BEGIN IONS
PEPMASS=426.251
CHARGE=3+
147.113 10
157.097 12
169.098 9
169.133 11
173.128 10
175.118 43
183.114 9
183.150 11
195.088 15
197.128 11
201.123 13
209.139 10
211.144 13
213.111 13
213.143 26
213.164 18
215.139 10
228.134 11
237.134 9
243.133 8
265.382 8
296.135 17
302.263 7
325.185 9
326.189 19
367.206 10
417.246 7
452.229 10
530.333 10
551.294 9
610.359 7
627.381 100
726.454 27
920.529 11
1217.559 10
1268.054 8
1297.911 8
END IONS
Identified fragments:
157.097	b2
169.133	int VP-CO
173.128	int VT-CO
175.118	y1
183.114	int VT-H2O
183.150	int PL-CO
195.088	int GH
197.128	int VP
201.123	int VT
209.139	int HV-CO
211.144	int PL
215.139	int LE-CO
237.134	int HV
243.133	int LE
296.135	int TGH
417.246	y3
530.333	y4
551.294	b6
610.359	y5-NH3
627.381	y5
726.454	y6
920.529	y8
Shortlist:
1. VGVTGHVPLLER [0.99]
Mods: none | Elemental formula: C57H97N17O16 | Theoretical neutral mass: 1275.7299 Da | Share of listed intensity explained: 68% | From protein: Zinc finger protein 40 (HIVEP1, P15822) | Residues: 1413-1424

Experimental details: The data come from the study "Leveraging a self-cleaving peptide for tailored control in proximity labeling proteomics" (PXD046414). The sample material stems from Homo sapiens. Sample conditions: material: cells; extract: streptavidin pull-down of biotinylated proteins. Enzymatic digestion was performed using trypsin. These spectra were measured on Q Exactive HF. Peaks come from MaxQuant's processed lists, in which most multiply charged fragments are given as 1+.